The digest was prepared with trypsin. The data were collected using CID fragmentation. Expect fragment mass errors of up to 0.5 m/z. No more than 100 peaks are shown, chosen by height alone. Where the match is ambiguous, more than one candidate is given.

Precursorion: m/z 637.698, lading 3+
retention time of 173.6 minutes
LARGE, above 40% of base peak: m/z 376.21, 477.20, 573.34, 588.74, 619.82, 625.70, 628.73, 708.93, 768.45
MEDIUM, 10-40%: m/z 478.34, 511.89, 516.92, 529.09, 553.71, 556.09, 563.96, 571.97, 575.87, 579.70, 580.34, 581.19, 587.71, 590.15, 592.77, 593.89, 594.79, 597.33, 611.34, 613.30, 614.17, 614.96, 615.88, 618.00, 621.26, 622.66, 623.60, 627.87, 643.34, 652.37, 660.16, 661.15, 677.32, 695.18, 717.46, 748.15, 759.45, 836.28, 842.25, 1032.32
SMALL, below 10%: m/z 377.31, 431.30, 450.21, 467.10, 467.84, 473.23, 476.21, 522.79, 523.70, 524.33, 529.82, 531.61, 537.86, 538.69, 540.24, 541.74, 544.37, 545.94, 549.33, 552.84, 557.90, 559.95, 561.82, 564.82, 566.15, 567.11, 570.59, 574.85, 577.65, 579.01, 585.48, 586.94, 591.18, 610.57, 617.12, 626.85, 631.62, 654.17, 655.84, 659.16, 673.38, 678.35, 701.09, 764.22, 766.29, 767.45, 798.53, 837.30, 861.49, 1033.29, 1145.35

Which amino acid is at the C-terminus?
Lysine (K).

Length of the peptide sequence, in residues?
It contains 14 residues.

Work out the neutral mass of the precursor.
That works out to 1910.072 Da: (m/z − 1.00728) × 3.

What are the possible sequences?
[+229.1629]-IS[+79.9663]VGGLPVLASMTK[+229.1629]
Posterior probability: 0.99

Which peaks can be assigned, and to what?
b9++: 573.34
y2+: 477.20
b12-H2O++: 708.93
b13++: 768.45
y1+: 376.21
b6+: 836.28
b8++: 516.92
y9++: 594.79
a3+: 581.19
b11++ or y11++: 652.37
y4-H2O+: 677.32
y4+: 695.18
y2+ M+1: 478.34
b10-H3PO4++: 559.95
y5+: 766.29
b6+ M+1: 837.30
y1+ M+1: 377.31
b9-H3PO4++: 524.33
y6-H2O+: 861.49
y5+ M+1: 767.45

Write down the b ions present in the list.
b6, b8, b9 and b13.

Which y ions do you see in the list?
y1, y2, y4, y5 and y9.

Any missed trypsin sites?
The peptide contains none.